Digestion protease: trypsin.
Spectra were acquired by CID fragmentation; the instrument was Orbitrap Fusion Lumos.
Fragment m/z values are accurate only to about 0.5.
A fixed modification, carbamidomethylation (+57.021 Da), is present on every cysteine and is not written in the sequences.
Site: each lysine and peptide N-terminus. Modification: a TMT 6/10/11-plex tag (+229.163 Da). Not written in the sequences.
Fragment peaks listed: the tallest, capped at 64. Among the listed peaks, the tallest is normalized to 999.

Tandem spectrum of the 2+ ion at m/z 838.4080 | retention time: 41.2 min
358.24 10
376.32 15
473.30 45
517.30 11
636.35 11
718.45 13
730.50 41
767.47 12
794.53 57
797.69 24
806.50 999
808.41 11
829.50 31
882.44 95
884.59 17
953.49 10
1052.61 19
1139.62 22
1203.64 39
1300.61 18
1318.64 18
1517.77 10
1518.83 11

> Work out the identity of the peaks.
{"376.32": "y1+ +K", "794.53": "y5+", "1203.64": "y8+ +YMD", "473.30": "b2+ +QD", "636.35": "b3+ +Y", "882.44": "b5+ +MD", "953.49": "b6+ +A", "829.50": "p-H2O++"}

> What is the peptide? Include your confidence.
QDYMDAM(+15.99)AEK (0.99)

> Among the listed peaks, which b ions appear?
b2, b3, b5 and b6.